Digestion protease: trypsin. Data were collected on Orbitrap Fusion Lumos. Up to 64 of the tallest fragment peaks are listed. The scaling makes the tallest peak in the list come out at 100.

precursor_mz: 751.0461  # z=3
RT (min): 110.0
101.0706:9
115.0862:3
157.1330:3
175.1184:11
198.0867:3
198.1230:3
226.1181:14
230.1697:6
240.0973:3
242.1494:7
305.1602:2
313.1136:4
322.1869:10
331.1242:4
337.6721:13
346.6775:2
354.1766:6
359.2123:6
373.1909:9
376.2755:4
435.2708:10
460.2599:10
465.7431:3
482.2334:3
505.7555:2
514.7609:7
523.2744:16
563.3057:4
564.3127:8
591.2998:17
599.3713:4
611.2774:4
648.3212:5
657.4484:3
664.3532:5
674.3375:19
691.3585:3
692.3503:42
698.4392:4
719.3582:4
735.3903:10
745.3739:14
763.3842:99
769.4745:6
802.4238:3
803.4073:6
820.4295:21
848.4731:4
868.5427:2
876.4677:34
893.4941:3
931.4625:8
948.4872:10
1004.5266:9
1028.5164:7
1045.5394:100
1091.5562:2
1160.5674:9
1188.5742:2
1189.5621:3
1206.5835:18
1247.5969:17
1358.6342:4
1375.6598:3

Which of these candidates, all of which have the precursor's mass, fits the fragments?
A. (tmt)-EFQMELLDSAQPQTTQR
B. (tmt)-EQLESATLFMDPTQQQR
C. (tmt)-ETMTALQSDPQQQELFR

(tmt)-ETMTALQSDPQQQELFR, labeled C. b and y ions that find a matching peak: 2 for A, 2 for B and 20 for C.

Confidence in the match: near certain, 99%
Peak assignments: {"y1": 175.12, "y2": 322.19, "y3": 435.27, "y4": 564.31, "y6": 820.43, "y7": 948.49, "y8": 1045.54, "y8++": 523.27, "y9": 1160.57, "y10": 1247.60, "y11": 1375.66, "b1": 359.21, "b2": 460.26, "b3": 591.30, "b4": 692.35, "b5": 763.38, "b6": 876.47, "b7": 1004.53, "b8": 1091.56, "b9": 1206.58, "y2-NH3": 305.16, "y6-H2O": 802.42, "y6-NH3": 803.41, "y7-NH3": 931.46, "y7-H2O++": 465.74, "y8-NH3": 1028.52, "y8-NH3++": 514.76, "y11-NH3": 1358.63, "b4-H2O": 674.34, "b9-H2O": 1188.57, "b9-NH3": 1189.56, "a3": 563.31, "a4": 664.35, "a5": 735.39, "a6": 848.47, "parent-NH3+++": 745.37, "int PQ-CO": 198.12, "int PQ": 226.12, "int LQ": 242.15, "int QSD-H2O": 313.11, "int QSD": 331.12, "int PQQ": 354.18, "int PQQQ": 482.23, "int PQQQE": 611.28, "Imm-Q": 101.07, "cleaved tag": 230.17}